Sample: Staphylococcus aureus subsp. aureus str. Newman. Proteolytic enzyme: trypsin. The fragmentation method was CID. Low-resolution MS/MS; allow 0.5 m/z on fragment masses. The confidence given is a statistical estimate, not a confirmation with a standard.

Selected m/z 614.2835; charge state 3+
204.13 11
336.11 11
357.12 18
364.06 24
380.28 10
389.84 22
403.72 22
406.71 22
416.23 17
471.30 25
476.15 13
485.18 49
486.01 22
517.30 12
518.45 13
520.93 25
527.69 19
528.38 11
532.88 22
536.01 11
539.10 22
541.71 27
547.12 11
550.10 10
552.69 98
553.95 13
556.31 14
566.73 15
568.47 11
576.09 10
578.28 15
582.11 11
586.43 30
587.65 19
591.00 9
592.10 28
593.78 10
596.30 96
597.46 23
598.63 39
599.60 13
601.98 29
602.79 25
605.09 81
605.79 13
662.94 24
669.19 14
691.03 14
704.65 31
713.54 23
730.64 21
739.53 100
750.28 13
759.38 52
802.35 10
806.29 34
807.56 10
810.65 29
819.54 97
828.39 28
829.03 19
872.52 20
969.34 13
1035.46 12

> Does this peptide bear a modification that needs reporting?
Yes, it is modified: cyclisation to pyroglutamate on the N-terminus.

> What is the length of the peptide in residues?
The peptide has 16 residues.

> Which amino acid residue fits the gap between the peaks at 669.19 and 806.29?
A gap of 137.10 fits histidine (H), residue mass 137.06.

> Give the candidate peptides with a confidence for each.
(-17.03)-QDHPHAHYINQTPDGK (99%)

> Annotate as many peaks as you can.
[(204.13, "y2"), (416.23, "y4"), (517.30, "y5"), (759.38, "y7"), (380.28, "y7 2+"), (872.52, "y8"), (1035.46, "y9"), (518.45, "y9 2+"), (691.03, "y12 2+"), (739.53, "y13 2+"), (364.06, "b3"), (669.19, "b6"), (806.29, "b7"), (403.72, "b7 2+"), (969.34, "b8"), (485.18, "b8 2+"), (541.71, "b9 2+"), (598.63, "b10 2+"), (662.94, "b11 2+"), (713.54, "b12 2+"), (819.54, "b14 2+"), (336.11, "a3"), (476.15, "b12 3+ or b8-H2O 2+")]

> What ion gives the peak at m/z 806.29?
The signal at m/z 806.29 is annotated b7: the first 7 residues (QDHPHAH), charge 1+.

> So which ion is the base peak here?
m/z 739.53 is y13 2+: the last 13 residues (PHAHYINQTPDGK), charge 2+.

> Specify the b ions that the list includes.
b3, b6, b7, b8, b9, b10, b11, b12 and b14.